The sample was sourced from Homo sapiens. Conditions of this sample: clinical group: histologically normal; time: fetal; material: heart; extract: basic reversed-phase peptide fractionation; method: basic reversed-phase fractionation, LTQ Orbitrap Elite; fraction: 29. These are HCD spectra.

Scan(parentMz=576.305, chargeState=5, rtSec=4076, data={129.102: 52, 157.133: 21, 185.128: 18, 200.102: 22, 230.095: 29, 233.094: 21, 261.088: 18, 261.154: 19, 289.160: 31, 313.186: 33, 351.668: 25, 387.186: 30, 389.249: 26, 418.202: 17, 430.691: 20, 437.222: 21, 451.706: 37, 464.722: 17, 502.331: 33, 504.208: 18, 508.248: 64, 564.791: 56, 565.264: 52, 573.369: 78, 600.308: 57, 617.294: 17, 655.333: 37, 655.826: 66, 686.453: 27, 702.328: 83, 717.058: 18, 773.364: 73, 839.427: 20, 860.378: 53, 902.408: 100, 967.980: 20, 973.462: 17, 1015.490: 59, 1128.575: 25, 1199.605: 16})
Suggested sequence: HRKRMEKDLNELQALIEAHFENR
ID confidence: 90%
Modified residues: none
Calculated monoisotopic mass: 2876.4828 Da
Cleavages seen: 9 of 22
Order not fixed by the main ion series: H1-Q13, N22-R23
Ions assigned:
157.133  internal-AL-CO
185.128  internal-AL
200.102  internal-QA
233.094  internal-ME-CO
261.088  internal-ME
289.160  y2
313.186  internal-LQA
351.668  y5 2+
387.186  y6 2+
418.202  y3
451.706  y7 2+
504.208  internal-MEKD
508.248  y8 2+
564.791  y9 2+
565.264  y4
600.308  y10 2+
655.333  y11-H2O 2+
655.826  y11-NH3 2+
702.328  y5
773.364  y6
902.408  y7
1015.490  y8
1128.575  y9
1199.605  y10